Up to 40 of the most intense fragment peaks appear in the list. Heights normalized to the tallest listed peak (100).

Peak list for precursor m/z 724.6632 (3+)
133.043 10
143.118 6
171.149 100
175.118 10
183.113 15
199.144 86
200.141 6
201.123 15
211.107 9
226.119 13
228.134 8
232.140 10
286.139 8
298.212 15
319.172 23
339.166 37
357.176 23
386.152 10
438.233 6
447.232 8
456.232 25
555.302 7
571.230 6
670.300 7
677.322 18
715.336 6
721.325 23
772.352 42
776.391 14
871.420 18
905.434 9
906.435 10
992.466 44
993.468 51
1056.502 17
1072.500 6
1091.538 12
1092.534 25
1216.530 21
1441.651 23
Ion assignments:
175.118 → y1 +R
232.140 → y2 +G
319.172 → y3 +S
456.232 → y4 +H
555.302 → y5 +V
715.336 → y6 +C[Carbamidomethyl]
772.352 → y7 +G
871.420 → y8 +V
1056.502 → y10 +GQ
1216.530 → y11 +C[Carbamidomethyl]
1441.651 → y13 +PQ
721.325 → y13(2+)
199.144 → b2 +VV
298.212 → b3 +V
171.149 → a2
200.141 → int QV-CO
226.119 → int PQ
228.134 → int QV
286.139 → int VAD
386.152 → int C[Carbamidomethyl]PQ
571.230 → int PQC[Carbamidomethyl]GQ
670.300 → int PQC[Carbamidomethyl]GQV
133.043 → immonium C(cam)
Match: VVVADSC[Carbamidomethyl]PQC[Carbamidomethyl]GQVGC[Carbamidomethyl]VHSGR
Chance of being right: 0.99
Elemental formula: C86H142N30O30S3
Share of listed intensity explained: 62%
Bonds covered: 13 of 19
From protein: Fibulin-2 (Fbln2, P37889)
Neutral mass: 2170.968 Da

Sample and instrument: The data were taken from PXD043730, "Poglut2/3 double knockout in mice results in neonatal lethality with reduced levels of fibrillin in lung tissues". The sample under study is from Mus musculus. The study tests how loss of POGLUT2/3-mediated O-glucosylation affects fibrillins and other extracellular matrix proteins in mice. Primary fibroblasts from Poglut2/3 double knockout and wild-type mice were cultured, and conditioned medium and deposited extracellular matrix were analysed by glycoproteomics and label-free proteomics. The proteins were cleaved with trypsin. The peptide ions were fragmented by HCD; the mass spectrometer was Q Exactive.